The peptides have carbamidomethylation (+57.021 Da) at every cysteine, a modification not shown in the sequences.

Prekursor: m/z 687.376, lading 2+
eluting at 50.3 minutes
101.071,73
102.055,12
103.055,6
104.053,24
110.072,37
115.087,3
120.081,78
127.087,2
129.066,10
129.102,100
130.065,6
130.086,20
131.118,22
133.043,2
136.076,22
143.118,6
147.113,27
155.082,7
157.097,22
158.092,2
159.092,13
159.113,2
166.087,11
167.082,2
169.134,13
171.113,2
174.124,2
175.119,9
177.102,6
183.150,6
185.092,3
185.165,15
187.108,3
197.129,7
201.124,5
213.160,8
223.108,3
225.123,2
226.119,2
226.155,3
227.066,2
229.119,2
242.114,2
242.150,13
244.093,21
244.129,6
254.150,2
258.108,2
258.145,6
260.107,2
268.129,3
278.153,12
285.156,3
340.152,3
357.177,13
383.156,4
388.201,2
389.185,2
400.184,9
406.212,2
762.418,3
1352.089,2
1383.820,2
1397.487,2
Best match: (+43.01)-LQDLVDKLQMK (0.85)
Calculated monoisotopic mass: 1372.7384 Da; Matched intensity: 44%; Bonds covered: 7 of 10; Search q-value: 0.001; Precursor neutral mass: 1372.737 Da; Order not fixed by the main ion series: L4-V5, D6-L8
Peaks accounted for:
101.071,73 = immonium Q
102.055,12 = n/a
103.055,6 = n/a
104.053,24 = immonium M
110.072,37 = n/a
115.087,3 = n/a
120.081,78 = n/a
127.087,2 = n/a
129.066,10 = n/a
129.102,100 = a(1)
130.065,6 = n/a
130.086,20 = y(1)-NH3
131.118,22 = n/a
133.043,2 = n/a
136.076,22 = n/a
143.118,6 = n/a
147.113,27 = y(1)
155.082,7 = n/a
157.097,22 = b(1)
158.092,2 = n/a
159.092,13 = n/a
159.113,2 = n/a
166.087,11 = n/a
167.082,2 = n/a
169.134,13 = n/a
171.113,2 = n/a
174.124,2 = n/a
175.119,9 = n/a
177.102,6 = n/a
183.150,6 = n/a
185.092,3 = n/a
185.165,15 = n/a
187.108,3 = n/a
197.129,7 = n/a
201.124,5 = n/a
213.160,8 = n/a
223.108,3 = n/a
225.123,2 = n/a
226.119,2 = n/a
226.155,3 = n/a
227.066,2 = n/a
229.119,2 = n/a
242.114,2 = n/a
242.150,13 = n/a
244.093,21 = n/a
244.129,6 = n/a
254.150,2 = n/a
258.108,2 = n/a
258.145,6 = n/a
260.107,2 = n/a
268.129,3 = b(2)-NH3
278.153,12 = y(2)
285.156,3 = b(2)
340.152,3 = n/a
357.177,13 = internal QDL
383.156,4 = b(3)-NH3
388.201,2 = y(3)-H2O
389.185,2 = y(3)-NH3
400.184,9 = b(3)
406.212,2 = y(3)
762.418,3 = y(6)
1352.089,2 = n/a
1383.820,2 = n/a
1397.487,2 = n/a

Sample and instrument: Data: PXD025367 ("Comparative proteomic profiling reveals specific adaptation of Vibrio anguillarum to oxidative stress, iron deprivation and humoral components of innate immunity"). The study examines how the fish pathogen Vibrio anguillarum adapts its proteome to conditions mimicking vibriosis: growth phase, oxidative stress, iron limitation and exposure to salmon serum (complement). Cell pellets and secretomes were profiled by label-free proteomics. Sample conditions: organism: Vibrio anguillarum. The digest was prepared with trypsin. The measurements used Q Exactive as the mass spectrometer and HCD for fragmentation.